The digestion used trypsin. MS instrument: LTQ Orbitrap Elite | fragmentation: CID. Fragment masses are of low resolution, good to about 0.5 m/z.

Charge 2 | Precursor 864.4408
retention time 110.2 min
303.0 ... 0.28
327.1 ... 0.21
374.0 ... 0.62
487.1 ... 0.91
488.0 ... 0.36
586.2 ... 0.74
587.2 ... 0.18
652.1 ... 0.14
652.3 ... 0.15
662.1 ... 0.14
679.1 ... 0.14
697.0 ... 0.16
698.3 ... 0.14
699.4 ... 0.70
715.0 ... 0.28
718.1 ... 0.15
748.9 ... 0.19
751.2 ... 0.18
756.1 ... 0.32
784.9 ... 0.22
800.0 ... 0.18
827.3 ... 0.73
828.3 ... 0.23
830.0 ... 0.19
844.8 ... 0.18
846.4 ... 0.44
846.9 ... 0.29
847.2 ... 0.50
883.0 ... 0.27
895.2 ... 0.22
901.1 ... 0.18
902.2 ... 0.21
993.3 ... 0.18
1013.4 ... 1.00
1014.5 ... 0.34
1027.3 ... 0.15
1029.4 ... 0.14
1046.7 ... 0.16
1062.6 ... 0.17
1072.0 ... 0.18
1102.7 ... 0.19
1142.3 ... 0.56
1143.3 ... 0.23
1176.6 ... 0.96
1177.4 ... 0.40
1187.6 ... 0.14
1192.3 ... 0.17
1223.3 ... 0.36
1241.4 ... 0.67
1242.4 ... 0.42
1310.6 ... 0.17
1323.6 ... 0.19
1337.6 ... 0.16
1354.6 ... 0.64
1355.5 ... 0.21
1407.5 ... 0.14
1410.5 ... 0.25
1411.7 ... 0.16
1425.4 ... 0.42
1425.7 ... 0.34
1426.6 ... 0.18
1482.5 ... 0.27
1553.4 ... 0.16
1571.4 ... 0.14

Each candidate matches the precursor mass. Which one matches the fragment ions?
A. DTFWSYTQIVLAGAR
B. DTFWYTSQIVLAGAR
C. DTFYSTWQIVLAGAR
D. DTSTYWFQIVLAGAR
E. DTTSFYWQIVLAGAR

E

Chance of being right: 99%
Explained peaks:
mz,ion
303.0,y3
374.0,y4
487.1,y5
488.0,y5 iso1
586.2,y6
587.2,y6 iso1
662.1,y11++
699.4,y7
715.0,b6
756.1,y13++
827.3,y8
828.3,y8 iso1
901.1,b7
1013.4,y9
1014.5,y9 iso1
1029.4,b8
1142.3,b9
1143.3,b9 iso1
1176.6,y10
1177.4,y10 iso1
1223.3,b10-H2O
1241.4,b10
1242.4,b10 iso1
1323.6,y11
1354.6,b11
1355.5,b11 iso1
1407.5,b12-H2O
1410.5,y12
1425.4,b12
1482.5,b13
1553.4,b14